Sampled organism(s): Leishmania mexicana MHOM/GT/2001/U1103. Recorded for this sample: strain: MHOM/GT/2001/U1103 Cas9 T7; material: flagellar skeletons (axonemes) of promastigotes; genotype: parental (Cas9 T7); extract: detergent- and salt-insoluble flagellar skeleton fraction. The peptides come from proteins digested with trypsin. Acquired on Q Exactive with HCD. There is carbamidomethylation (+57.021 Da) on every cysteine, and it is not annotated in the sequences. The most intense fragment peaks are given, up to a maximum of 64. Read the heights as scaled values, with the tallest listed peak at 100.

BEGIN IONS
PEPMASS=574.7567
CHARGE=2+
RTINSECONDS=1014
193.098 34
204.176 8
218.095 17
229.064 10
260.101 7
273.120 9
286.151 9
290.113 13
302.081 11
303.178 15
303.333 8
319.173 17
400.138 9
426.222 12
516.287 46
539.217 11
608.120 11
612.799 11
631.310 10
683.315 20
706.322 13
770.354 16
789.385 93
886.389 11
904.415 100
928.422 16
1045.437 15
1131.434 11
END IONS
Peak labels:
- 303.178: y2
- 516.287: y4
- 631.310: y5
- 789.385: y7
- 286.151: y2-NH3
- 886.389: y8-NH3
- 229.064: b2-NH3
- 218.095: a2
- 273.120: int(NGT)
Putative IDs:
1. NMNGTDNVQR - 0.90
PTMs: none | Elemental formula: C43H73N17O18S | Share of listed intensity explained: 39% | Neutral mass: 1147.499 Da